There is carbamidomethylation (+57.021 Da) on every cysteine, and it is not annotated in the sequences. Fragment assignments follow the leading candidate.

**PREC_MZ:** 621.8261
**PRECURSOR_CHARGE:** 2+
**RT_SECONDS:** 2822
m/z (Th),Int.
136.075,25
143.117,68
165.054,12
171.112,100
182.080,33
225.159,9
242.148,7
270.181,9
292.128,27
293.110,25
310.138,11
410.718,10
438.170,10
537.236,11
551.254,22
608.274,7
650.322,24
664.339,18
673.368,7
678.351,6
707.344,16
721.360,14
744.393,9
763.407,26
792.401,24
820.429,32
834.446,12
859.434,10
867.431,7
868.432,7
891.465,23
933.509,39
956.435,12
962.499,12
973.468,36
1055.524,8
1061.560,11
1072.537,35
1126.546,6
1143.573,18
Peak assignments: y(1) = 182.08, y(2) = 310.14, y(5) = 673.37, y(6) = 744.39, y(7) = 859.43, y(8) = 973.47, y(9) = 1072.54, y(10) = 1143.57, b(2) = 171.11, b(3) = 270.18, b(7) = 707.34, b(8) = 820.43, b(8)++ = 410.72, b(9) = 933.51, b(10) = 1061.56, y(2)-H2O = 292.13, y(2)-NH3 = 293.11, y(8)-NH3 = 956.44, y(10)-NH3 = 1126.55, a(2) = 143.12, internal-LQ = 242.15, internal-NDAH = 438.17, Imm-Y = 136.08
Peptide: VAVNDAHLLQY (0.99)
Formula: C56H87N15O17; Precursor error: -2.2 ppm; Bonds covered: 10 of 10; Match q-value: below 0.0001; Protein: Galectin-3 (LGALS3, P17931); Taxon: Homo sapiens; Specificity: one end was not made by the enzyme

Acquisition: Sampled organism(s): Homo sapiens. Proteomic analysis of colon biopsy tissue from ulcerative colitis patients, comparing responders and non-responders to infliximab, and severe versus mild disease without infliximab history. The aim is to identify candidate drug targets and predictors of non-response to infliximab. Experimental condition: material: colon biopsy tissue; clinical group: severe ulcerative colitis; treatment: none (no infliximab history). Digestion enzyme: trypsin. Note that the data were acquired on Orbitrap Exploris 480 with HCD fragmentation.